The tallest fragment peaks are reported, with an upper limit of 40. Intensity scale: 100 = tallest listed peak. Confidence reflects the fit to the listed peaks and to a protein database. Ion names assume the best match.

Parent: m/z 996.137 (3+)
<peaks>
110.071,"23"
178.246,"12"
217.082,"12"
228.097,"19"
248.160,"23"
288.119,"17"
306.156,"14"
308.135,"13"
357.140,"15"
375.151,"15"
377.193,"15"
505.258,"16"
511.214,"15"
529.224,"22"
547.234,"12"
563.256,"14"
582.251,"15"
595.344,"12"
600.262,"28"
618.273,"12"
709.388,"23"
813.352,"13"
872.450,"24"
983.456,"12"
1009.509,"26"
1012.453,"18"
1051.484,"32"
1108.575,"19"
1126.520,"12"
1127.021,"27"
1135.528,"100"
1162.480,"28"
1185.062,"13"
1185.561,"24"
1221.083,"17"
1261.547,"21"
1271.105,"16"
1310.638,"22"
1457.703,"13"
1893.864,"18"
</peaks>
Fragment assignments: y2 +TK (248.160) | y5 +SFI (595.344) | y6 +N (709.388) | y7 +Y (872.450) | y8 +H (1009.509) | y8++ (505.258) | y9 +V (1108.575) | y11 +SD (1310.638) | y12 +F (1457.703) | y16 (1893.864) | y18++ +HA (1051.484) | y20++ +PA (1135.528) | y21++ +V (1185.062) | y23++ +TA (1271.105) | b4 (375.151) | b6 +AT (547.234) | b7 +A (618.273) | y20-H2O++ (1126.520) | y20-NH3++ (1127.021) | b3-H2O (228.097) | b4-H2O (357.140) | b6-H2O (529.224) | b7-H2O (600.262) | int. SE (217.082) | int. SEA (288.119) | int. PAH (306.156) | int. PAHA (377.193) | int. PAHAGE (563.256) | imm H (110.071) | y21++ 13C (1185.561)
ID: ASSEATAVPAHAGESYFSDVHYNSFITK (90%)
Mods: none
Monoisotopic mass: 2985.3781 Da
Backbone bonds with an ion: 15 of 27
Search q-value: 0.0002
From protein: Porin (CTM59_04735, A0A2M8TNA0)
Location: 282-309
Precursor neutral mass: 2985.389 Da
Specificity: one end was not made by the enzyme
Order not fixed by the main ion series: A1-E4, P9-A10, H11-A12, G13-Y16, S18-D19, S24-I26, T27-K28

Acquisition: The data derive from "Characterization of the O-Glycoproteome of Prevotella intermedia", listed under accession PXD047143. Species sampled: Prevotella intermedia ATCC 25611 = DSM 20706. Recorded for this sample: strain: ATCC 25611. Protein cleavage by trypsin. Instrument | Orbitrap Fusion Lumos.